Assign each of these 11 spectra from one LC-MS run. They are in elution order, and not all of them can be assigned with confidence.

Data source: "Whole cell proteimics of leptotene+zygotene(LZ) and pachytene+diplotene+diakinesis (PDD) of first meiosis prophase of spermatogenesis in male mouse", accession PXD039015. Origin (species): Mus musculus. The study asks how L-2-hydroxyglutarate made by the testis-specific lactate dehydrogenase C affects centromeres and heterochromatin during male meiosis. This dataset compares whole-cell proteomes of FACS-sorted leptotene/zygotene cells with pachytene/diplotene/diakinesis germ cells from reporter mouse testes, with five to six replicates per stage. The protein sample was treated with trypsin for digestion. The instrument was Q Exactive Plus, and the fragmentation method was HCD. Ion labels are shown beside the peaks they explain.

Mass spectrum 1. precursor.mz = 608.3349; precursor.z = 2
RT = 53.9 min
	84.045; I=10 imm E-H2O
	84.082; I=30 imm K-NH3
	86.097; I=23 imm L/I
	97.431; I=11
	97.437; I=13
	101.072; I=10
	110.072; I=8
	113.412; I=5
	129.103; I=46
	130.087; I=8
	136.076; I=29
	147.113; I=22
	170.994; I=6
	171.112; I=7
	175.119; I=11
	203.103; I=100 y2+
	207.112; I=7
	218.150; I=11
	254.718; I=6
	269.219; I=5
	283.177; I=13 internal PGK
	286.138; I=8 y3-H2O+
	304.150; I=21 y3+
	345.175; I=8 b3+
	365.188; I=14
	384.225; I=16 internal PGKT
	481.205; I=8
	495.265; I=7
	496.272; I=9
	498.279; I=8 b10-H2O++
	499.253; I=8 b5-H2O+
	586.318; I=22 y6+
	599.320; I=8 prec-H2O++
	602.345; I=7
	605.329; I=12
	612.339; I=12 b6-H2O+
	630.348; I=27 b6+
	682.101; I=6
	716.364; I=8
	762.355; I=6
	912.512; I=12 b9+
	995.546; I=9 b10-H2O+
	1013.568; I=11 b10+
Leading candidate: KSEATIPGKTPS
Certainty: 0.90
Next best: -
Precursor mass error: +3.8 ppm
From protein: Leydig cell tumor 10 kDa protein homolog (D8Ertd738e, Q8R1F0)
Location: 83-94

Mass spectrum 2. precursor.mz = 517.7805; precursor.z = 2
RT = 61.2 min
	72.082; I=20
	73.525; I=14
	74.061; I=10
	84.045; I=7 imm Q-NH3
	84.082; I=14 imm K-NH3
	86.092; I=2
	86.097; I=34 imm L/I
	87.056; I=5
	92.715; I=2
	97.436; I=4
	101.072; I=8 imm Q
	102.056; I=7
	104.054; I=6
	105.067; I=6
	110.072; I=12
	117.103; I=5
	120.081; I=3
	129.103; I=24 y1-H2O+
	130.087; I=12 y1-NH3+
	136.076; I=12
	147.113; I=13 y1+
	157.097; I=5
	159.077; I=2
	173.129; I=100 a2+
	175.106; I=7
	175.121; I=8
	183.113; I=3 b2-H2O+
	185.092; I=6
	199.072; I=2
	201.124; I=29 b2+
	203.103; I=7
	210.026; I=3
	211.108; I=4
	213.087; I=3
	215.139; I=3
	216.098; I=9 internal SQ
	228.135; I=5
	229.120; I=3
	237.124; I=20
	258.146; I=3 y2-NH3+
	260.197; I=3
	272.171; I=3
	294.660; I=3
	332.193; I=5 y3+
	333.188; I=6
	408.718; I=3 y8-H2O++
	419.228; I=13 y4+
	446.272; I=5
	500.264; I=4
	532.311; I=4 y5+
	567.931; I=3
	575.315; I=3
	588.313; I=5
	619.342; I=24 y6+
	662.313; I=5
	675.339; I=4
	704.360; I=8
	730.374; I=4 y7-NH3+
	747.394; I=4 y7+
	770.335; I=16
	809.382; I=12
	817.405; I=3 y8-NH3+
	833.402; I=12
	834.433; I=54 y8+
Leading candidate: SISQSISGQK
Certainty: 0.99
Next best: -
Precursor mass error: +5.9 ppm
From protein: Transcriptional repressor p66-beta (Gatad2b, Q8VHR5)
Location: 585-594

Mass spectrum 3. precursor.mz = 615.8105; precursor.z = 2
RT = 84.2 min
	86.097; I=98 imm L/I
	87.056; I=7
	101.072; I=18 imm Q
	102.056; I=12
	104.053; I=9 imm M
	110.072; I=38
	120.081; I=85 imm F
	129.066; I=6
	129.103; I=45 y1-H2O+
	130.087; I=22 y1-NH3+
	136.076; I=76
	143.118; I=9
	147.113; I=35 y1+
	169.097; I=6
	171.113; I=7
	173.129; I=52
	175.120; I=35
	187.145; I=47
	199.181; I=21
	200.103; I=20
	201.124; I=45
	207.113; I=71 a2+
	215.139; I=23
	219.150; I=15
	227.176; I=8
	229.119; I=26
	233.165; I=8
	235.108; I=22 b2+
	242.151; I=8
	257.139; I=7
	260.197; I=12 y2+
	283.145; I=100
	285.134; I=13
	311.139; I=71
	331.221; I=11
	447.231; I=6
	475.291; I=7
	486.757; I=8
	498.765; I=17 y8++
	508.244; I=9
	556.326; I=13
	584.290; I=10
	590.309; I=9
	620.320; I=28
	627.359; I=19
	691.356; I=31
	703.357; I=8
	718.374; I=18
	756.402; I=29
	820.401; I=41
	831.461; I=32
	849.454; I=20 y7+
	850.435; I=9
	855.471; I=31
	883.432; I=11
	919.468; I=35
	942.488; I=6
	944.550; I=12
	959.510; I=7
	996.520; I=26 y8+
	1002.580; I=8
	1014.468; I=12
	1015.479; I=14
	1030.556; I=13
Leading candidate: SFFSDKQMIK
Certainty: 0.65
Next best: YFVEAGAM[+15.9949]AVR as its M+1 isotope (prob. 0.10)

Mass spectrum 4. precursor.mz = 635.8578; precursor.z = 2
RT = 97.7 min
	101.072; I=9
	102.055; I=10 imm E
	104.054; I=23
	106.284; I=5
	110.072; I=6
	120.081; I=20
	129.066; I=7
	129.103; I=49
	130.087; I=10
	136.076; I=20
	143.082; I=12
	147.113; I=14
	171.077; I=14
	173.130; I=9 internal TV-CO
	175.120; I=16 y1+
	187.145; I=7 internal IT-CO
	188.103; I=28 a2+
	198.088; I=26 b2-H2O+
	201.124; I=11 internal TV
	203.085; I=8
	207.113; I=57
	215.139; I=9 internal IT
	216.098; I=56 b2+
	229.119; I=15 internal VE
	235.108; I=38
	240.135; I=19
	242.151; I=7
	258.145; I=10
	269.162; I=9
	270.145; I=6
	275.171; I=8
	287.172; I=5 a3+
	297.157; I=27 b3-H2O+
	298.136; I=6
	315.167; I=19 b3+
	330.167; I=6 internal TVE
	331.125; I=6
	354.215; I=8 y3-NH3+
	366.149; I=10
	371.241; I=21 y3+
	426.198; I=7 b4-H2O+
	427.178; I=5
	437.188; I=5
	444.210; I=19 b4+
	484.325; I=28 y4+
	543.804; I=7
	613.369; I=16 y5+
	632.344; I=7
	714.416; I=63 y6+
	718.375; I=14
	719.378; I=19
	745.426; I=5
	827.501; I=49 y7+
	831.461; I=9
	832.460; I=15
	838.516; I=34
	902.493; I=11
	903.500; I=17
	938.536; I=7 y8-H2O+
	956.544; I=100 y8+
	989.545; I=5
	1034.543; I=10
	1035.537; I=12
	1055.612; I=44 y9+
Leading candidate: NTVEITELPVR
Certainty: 0.99
Next best: -
Precursor mass error: +6.4 ppm
From protein: DNA topoisomerase 2-beta (Top2b, Q64511)
Location: 928-938

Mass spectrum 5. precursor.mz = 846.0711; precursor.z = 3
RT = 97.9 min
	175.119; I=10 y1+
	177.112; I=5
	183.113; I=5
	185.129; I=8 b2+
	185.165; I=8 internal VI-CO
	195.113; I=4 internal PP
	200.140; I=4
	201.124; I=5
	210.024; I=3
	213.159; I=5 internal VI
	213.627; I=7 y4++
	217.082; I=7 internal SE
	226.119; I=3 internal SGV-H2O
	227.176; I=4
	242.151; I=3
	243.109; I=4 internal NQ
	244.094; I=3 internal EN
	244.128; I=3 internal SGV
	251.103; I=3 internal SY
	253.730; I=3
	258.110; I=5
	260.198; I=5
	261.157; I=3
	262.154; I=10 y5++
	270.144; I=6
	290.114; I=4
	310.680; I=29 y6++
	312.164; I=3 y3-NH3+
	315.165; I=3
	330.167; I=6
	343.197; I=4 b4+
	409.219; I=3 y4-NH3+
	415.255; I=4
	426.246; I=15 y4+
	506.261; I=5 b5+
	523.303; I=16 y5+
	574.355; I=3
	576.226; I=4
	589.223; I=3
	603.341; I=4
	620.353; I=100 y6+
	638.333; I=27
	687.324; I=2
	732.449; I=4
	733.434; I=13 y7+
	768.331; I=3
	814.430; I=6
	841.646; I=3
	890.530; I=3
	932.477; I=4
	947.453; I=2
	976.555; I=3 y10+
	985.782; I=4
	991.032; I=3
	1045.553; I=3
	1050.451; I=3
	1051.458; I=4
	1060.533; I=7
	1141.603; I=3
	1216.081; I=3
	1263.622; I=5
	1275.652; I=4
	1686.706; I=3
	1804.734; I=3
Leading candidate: LAASYSSDSENQGSYSGVIPPPPGR
Certainty: 0.90
Next best: -
Precursor mass error: +1.5 ppm
From protein: RalBP1-associated Eps domain-containing protein 1 (Reps1, O54916)
Location: 112-136

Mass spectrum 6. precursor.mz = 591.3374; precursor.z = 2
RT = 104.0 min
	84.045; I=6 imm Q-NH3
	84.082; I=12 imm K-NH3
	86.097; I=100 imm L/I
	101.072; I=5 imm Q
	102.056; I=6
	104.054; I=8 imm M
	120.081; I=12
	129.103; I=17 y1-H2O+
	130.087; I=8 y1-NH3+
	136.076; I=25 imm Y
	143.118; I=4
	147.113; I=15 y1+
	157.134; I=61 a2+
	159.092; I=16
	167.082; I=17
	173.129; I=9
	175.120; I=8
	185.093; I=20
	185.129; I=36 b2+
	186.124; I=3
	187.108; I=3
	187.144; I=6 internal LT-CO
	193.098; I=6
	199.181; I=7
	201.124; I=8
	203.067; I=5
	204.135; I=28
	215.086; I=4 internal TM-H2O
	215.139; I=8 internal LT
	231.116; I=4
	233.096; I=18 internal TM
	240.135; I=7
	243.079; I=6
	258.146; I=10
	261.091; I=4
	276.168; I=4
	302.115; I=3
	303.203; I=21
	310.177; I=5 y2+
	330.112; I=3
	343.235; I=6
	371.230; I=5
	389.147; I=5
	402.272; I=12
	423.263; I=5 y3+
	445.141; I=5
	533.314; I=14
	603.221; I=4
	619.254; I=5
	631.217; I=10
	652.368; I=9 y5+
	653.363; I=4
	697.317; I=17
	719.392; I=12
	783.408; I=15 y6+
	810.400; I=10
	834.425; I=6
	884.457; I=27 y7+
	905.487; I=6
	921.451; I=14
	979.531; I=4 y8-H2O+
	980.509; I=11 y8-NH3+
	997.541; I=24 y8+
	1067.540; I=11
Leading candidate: AILTMTQLYK
Certainty: 0.99
Next best: -
Precursor mass error: +6.5 ppm
From protein: Symplekin (Sympk, Q80X82)
Location: 129-138
Probably mixed in: EMSDWMVVGK, 2+, precursor 591.27. Ions: 204.14 y2+, 261.09 b2+, 303.20 y3+, 402.27 y4+, 533.31 y5+, 719.39 y6+, 834.43 y7+, 921.45 y8+

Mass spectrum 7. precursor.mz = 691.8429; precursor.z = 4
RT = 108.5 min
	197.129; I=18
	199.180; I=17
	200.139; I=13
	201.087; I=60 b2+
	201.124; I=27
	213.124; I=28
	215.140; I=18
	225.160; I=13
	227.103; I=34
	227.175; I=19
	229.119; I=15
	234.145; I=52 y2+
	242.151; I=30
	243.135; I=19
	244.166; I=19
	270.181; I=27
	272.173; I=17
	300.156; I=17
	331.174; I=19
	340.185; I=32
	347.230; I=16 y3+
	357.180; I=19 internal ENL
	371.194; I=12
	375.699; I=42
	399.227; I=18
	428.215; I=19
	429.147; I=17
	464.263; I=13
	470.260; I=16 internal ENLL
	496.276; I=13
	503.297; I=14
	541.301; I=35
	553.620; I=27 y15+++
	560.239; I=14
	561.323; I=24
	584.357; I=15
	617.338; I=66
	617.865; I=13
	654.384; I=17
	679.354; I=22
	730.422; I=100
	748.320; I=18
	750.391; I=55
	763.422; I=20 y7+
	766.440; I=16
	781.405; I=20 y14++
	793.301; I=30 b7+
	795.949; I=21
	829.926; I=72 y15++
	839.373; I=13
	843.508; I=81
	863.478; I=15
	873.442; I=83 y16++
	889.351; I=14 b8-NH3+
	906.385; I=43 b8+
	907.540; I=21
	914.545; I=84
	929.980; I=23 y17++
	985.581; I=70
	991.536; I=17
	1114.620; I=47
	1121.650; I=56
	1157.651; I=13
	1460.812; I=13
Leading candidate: AEEGYENLLSPSDM[+15.9949]AHIKSDTLISK
Certainty: 0.90
Next best: -
Precursor mass error: +5.5 ppm
From protein: Alpha-2-macroglobulin receptor-associated protein (Lrpap1, P55302)
Location: 199-223
Probably mixed in: HAAALSQALQLEAPELPVQVNPSKPR, 4+, precursor 691.89. Ions: 272.17 y2+, 464.26 b5+, 584.36 y5+, 679.35 b7+, 750.39 b8+, 863.48 b9+, 991.54 b10+, 1121.65 y10+

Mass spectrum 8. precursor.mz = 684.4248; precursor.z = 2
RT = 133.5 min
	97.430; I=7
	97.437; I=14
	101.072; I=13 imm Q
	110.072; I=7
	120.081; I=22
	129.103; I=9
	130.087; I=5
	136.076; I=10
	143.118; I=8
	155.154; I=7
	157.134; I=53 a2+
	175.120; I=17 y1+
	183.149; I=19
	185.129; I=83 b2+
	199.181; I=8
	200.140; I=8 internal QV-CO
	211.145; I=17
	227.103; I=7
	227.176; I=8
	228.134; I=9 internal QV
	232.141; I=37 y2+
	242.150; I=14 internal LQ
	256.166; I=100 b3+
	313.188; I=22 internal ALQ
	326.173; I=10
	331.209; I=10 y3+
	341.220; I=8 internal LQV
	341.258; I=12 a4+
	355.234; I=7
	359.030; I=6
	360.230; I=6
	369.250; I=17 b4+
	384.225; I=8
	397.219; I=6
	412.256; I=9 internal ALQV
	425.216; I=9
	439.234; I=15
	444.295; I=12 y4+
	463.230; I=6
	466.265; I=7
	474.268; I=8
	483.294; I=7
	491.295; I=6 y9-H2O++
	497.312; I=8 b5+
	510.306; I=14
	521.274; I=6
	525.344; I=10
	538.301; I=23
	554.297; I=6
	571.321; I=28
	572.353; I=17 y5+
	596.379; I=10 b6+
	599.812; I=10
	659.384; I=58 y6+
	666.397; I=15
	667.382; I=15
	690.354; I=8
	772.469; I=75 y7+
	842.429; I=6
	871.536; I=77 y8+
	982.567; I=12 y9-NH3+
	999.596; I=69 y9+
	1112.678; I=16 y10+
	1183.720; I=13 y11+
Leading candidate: ALALQVLSQIVGR
Certainty: 0.99
Next best: -
Precursor mass error: +4.0 ppm
From protein: RNA polymerase II-associated protein 1 (Rpap1, Q80TE0)
Location: 424-436

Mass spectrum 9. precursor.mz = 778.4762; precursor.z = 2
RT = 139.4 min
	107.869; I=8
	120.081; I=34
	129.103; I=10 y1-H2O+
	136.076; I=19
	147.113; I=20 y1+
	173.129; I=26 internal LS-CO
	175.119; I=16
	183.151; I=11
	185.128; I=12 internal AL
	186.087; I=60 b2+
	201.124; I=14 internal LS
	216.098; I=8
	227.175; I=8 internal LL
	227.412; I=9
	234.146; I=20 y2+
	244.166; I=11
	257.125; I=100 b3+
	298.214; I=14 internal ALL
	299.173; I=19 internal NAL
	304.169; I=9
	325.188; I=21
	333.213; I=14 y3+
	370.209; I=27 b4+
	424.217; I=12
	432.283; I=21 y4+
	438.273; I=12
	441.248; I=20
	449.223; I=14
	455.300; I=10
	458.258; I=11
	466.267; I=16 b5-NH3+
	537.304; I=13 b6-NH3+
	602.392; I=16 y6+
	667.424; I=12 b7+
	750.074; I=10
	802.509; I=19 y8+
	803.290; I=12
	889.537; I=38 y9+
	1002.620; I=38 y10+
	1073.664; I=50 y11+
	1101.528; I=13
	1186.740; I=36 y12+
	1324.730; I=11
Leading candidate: ANALLALSSLAVVVSK
Certainty: 0.99
Next best: -
Precursor mass error: +2.2 ppm
From protein: Focadhesin (Focad, A2AKG8)
Location: 955-970

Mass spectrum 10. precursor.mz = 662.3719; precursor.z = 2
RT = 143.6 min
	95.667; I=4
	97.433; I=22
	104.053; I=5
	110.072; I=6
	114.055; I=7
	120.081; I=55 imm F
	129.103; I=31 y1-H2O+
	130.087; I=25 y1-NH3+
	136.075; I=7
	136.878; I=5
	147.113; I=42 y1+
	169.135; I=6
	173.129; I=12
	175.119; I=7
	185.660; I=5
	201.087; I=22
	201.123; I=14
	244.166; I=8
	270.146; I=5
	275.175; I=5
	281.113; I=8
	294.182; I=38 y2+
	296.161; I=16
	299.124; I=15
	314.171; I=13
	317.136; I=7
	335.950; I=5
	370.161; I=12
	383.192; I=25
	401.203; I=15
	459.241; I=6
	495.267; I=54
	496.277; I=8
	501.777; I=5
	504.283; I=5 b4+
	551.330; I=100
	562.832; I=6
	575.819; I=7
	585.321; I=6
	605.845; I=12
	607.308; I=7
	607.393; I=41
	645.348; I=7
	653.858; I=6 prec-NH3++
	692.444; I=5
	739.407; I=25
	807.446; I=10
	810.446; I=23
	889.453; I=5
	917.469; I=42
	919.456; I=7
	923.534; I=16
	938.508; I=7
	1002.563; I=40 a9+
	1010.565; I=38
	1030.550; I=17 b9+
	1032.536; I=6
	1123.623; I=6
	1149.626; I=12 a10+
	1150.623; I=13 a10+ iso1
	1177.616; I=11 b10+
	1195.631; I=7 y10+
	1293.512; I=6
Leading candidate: KFDLLLDGQFK
Certainty: 0.75
Next best: -

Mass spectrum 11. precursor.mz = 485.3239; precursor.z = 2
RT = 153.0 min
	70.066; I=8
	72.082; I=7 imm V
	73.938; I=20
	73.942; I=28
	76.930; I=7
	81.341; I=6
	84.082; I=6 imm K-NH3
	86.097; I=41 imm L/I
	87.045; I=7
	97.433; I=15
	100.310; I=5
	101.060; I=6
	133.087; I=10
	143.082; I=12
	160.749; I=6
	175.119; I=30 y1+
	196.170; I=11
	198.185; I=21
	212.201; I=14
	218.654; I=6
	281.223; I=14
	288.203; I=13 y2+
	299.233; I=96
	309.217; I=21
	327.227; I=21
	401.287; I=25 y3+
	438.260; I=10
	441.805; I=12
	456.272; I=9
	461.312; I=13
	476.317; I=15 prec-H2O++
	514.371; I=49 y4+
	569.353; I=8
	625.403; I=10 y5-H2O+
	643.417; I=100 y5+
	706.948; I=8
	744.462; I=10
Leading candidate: VVKEILIR
Certainty: 0.90
Next best: -
Precursor mass error: -5.2 ppm
From protein: Inositol 1,4,5-trisphosphate-gated calcium channel ITPR1 (Itpr1, P11881)
Location: 1175-1182